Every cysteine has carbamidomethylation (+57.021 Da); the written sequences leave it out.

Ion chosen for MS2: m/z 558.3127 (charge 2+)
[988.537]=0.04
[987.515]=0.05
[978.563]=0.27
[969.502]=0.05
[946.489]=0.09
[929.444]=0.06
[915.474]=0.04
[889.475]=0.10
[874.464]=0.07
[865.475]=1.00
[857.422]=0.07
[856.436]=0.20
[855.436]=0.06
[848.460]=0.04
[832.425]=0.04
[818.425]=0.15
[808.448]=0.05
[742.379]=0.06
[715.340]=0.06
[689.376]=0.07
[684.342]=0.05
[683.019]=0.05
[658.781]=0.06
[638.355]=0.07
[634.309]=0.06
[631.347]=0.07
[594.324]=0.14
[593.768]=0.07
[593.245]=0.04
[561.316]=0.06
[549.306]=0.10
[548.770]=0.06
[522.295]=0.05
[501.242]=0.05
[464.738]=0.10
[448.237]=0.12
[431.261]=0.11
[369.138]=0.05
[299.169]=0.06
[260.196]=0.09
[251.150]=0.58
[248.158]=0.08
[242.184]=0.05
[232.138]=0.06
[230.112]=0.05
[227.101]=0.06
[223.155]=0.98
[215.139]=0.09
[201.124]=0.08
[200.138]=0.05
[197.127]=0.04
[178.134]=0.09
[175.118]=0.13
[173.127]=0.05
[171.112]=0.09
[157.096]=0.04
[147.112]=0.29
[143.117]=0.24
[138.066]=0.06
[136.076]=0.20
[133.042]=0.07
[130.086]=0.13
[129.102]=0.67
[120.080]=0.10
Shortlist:
1) HIGTIYGNLK (99%)
Modifications: none; Theoretical neutral mass: 1114.6135 Da; Matched intensity: 66%; Cleavages seen: 8 of 9; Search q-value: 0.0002; Order taken from the database: T4-I5
Ion assignments: 129.102 (y1-H2O), 130.086 (y1-NH3), 136.076 (Y immonium), 143.117 (int IG-CO), 147.112 (y1), 171.112 (int IG), 197.127 (int TI-H2O), 215.139 (int TI), 223.155 (a2), 242.184 (y2-H2O), 251.150 (b2), 260.196 (y2), 431.261 (y4), 522.295 (b5), 549.306 (p-H2O 2+), 594.324 (y5), 742.379 (b7), 808.448 (y7), 848.460 (y8-NH3), 856.436 (b8), 865.475 (y8), 969.502 (b9), 978.563 (y9)

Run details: The sample derives from Cricetulus griseus. The study asks how lowering culture temperature changes the proteome of a monoclonal antibody-producing CHO-K1 cell line. Shake-flask cultures were grown at 37 °C, and after 48 h some flasks were shifted to 31 °C while the others stayed at 37 °C. Cells were sampled for label-free LC-MS/MS proteomics. Cells were lysed in RIPA buffer with sonication, then digested with trypsin by semi-automated SP3. Peptides were separated by nano C18 reversed-phase LC with a 150 min gradient and analysed by Orbitrap DDA (top 20 HCD) in positive mode. Conditions of this sample: strain: CHO-K1 (monoclonal antibody producing); material: cells; medium: SFM-II; treatment: 37 °C (no shift). The proteins underwent trypsin digestion. Instrument: Orbitrap Eclipse (fragmentation by HCD).